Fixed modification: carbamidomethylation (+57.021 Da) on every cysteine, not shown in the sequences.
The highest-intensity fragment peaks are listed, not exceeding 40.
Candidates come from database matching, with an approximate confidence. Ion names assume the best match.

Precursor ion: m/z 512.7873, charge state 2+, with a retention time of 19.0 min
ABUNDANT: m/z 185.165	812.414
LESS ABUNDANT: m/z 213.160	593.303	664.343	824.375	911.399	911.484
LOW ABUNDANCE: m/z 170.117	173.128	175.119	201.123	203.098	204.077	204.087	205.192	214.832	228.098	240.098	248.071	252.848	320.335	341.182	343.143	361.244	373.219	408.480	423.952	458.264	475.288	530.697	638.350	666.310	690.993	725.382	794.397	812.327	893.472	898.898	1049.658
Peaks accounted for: 185.17: a2; 213.16: b2; 361.24: y2; 458.26: y3-NH3; 475.29: y3; 638.35: y4; 725.38: y5; 794.40: y6-H2O; 812.41: y6; 893.47: y7-H2O; 911.48: y7
Sequences that fit:
#1 IVSSYNK[hydroxyisobutyryl]K, probability 85%
Error: -0.0 ppm
Cleavages seen: 6 of 7
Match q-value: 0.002
Measured neutral mass: 1023.560 Da
Residues whose order the peaks leave open: K7-K8

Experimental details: Recorded for this sample: organism: Botrytis cinerea; strain: B05.10; material: mycelium; genotype: wild type; medium: YEPD; extract: anti-lactyllysine enriched tryptic peptides. Protein cleavage by trypsin. Acquired on Q Exactive HF with HCD.